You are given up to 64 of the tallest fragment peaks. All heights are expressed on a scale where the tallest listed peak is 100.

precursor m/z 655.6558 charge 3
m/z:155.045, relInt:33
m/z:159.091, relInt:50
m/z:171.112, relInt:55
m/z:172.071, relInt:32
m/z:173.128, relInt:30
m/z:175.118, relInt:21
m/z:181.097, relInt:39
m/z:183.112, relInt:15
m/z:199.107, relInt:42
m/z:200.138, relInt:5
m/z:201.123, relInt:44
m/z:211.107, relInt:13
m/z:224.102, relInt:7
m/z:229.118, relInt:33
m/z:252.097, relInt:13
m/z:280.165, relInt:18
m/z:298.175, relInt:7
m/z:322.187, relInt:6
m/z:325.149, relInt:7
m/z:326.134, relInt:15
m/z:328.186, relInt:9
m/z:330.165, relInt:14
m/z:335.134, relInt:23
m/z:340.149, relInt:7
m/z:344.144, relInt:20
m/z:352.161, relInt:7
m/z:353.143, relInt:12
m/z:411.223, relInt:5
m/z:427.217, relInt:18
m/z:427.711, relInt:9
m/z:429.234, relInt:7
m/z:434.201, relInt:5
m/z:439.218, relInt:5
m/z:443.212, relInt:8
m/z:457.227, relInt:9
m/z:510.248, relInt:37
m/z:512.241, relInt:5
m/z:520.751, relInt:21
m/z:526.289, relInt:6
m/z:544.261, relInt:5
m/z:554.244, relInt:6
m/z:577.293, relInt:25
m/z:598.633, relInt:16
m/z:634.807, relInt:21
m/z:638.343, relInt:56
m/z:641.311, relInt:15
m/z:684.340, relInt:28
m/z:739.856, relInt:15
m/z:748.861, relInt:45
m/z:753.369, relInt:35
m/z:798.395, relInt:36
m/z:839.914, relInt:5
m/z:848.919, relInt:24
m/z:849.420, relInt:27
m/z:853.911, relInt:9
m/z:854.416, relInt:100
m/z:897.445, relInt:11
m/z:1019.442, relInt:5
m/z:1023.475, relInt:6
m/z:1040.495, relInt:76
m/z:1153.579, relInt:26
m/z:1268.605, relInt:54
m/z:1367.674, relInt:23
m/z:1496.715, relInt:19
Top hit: GNPTVEVDLWTDKGMFR (prob. 99%)
Bonds covered: 14 of 16
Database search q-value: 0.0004
Protein: Enolase (O02654)
Precursor neutral mass: 1963.946 Da
Order not shown by the fragments: G1-N2, G14-M15
Interpreted peaks:
m/z:155.045, relInt:33, label:b2-NH3
m/z:159.091, relInt:50, label:imm. W
m/z:171.112, relInt:55, label:internal-PT-CO
m/z:172.071, relInt:32, label:b2
m/z:173.128, relInt:30, label:internal-TV-CO
m/z:175.118, relInt:21, label:y1
m/z:181.097, relInt:39, label:internal-PT-H2O
m/z:183.112, relInt:15, label:internal-TV-H2O
m/z:199.107, relInt:42, label:internal-PT
m/z:200.138, relInt:5, label:unknown
m/z:201.123, relInt:44, label:internal-TV
m/z:211.107, relInt:13, label:internal-VE-H2O
m/z:224.102, relInt:7, label:unknown
m/z:229.118, relInt:33, label:internal-VE
m/z:252.097, relInt:13, label:b3-NH3
m/z:280.165, relInt:18, label:internal-PTV-H2O
m/z:298.175, relInt:7, label:internal-PTV
m/z:322.187, relInt:6, label:y2
m/z:325.149, relInt:7, label:unknown
m/z:326.134, relInt:15, label:internal-EVD-H2O
m/z:328.186, relInt:9, label:internal-VEV
m/z:330.165, relInt:14, label:internal-TVE
m/z:335.134, relInt:23, label:unknown
m/z:340.149, relInt:7, label:unknown
m/z:344.144, relInt:20, label:internal-EVD
m/z:352.161, relInt:7, label:b4-H2O
m/z:353.143, relInt:12, label:b4-NH3
m/z:411.223, relInt:5, label:unknown
m/z:427.217, relInt:18, label:internal-PTVE
m/z:427.711, relInt:9, label:y7²⁺
m/z:429.234, relInt:7, label:internal-TVEV
m/z:434.201, relInt:5, label:unknown
m/z:439.218, relInt:5, label:unknown
m/z:443.212, relInt:8, label:internal-VEVD
m/z:457.227, relInt:9, label:internal-EVDL
m/z:510.248, relInt:37, label:y4
m/z:512.241, relInt:5, label:y8-NH3²⁺
m/z:520.751, relInt:21, label:y8²⁺
m/z:526.289, relInt:6, label:internal-PTVEV
m/z:544.261, relInt:5, label:unknown
m/z:554.244, relInt:6, label:unknown
m/z:577.293, relInt:25, label:y9²⁺
m/z:598.633, relInt:16, label:y15³⁺
m/z:634.807, relInt:21, label:y10²⁺
m/z:638.343, relInt:56, label:y5
m/z:641.311, relInt:15, label:internal-PTVEVD
m/z:684.340, relInt:28, label:y11²⁺
m/z:739.856, relInt:15, label:y12-H2O²⁺
m/z:748.861, relInt:45, label:y12²⁺
m/z:753.369, relInt:35, label:y6
m/z:798.395, relInt:36, label:y13²⁺
m/z:839.914, relInt:5, label:y14-H2O²⁺
m/z:848.919, relInt:24, label:y14²⁺
m/z:849.420, relInt:27, label:y14²⁺+i
m/z:853.911, relInt:9, label:unknown
m/z:854.416, relInt:100, label:y7
m/z:897.445, relInt:11, label:y15²⁺
m/z:1019.442, relInt:5, label:unknown
m/z:1023.475, relInt:6, label:y8-NH3
m/z:1040.495, relInt:76, label:y8
m/z:1153.579, relInt:26, label:y9
m/z:1268.605, relInt:54, label:y10
m/z:1367.674, relInt:23, label:y11
m/z:1496.715, relInt:19, label:y12

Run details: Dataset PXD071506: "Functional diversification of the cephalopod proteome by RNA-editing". The study covers Homo sapiens and Doryteuthis pealeii. The study examines how extensive ADAR-mediated RNA editing (protein recoding) in the squid Doryteuthis pealeii reshapes the proteome, covering protein abundance, stability, subcellular localization, post-translational modifications and enzyme activity. It uses multi-protease abundance proteomics, phosphoproteomics and solvent-shift assays, with follow-up functional work on edited variants of the E3 ligase MARCHF5. The proteins were cleaved with trypsin. The mass spectrometer used was Orbitrap Exploris 480, with HCD as the fragmentation method.